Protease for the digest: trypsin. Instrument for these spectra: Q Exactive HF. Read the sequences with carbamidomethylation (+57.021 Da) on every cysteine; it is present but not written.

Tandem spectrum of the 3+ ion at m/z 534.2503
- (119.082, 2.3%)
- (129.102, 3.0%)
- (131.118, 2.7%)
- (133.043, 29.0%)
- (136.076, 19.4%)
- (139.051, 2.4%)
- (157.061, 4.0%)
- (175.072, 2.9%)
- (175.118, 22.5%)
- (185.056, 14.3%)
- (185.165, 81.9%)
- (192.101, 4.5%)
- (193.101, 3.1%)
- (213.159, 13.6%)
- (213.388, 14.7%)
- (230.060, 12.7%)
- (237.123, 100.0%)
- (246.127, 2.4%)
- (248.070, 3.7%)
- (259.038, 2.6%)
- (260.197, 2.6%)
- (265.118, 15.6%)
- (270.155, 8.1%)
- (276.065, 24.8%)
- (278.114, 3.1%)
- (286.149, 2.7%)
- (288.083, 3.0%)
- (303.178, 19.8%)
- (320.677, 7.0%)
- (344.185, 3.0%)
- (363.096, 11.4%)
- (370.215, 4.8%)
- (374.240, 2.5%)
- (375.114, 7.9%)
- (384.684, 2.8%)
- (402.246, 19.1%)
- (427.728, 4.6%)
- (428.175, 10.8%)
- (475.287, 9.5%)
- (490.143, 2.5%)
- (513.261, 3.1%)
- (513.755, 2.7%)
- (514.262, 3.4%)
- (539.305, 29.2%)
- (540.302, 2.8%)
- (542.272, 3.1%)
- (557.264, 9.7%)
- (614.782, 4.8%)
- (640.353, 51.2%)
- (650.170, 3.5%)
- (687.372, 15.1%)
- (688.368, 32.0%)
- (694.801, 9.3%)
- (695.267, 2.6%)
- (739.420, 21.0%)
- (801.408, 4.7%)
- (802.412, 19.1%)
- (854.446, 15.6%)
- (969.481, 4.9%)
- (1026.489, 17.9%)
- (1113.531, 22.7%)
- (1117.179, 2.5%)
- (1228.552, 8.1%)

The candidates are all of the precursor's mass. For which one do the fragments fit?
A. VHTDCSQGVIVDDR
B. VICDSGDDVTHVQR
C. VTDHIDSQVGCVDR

It is B, VICDSGDDVTHVQR. How many b and y ions does each candidate match? 1 for A, 20 for B and 2 for C.

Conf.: confident, 99%
Matched peaks:
133.043,imm(C(cam))
175.118,y1
185.165,a2
213.159,b2
248.070,internal-CD-CO
270.155,y4^2
276.065,internal-CD
286.149,y2-NH3
288.083,internal-GDD
303.178,y2
320.677,y5^2
363.096,internal-CDS
370.215,y6^2
375.114,internal-DSGD
402.246,y3
427.728,y7^2
513.755,y9^2
514.262,y9^2 M+1
539.305,y4
557.264,y10^2
614.782,y11^2
640.353,y5
694.801,y12^2
739.420,y6
854.446,y7
969.481,y8
1026.489,y9
1113.531,y10
1228.552,y11
Probably co-isolated: TYNPDTNLK (2+), giving y2 260.197, b2 265.118, y3 374.240, y4 475.287, y6 687.372, y7 801.408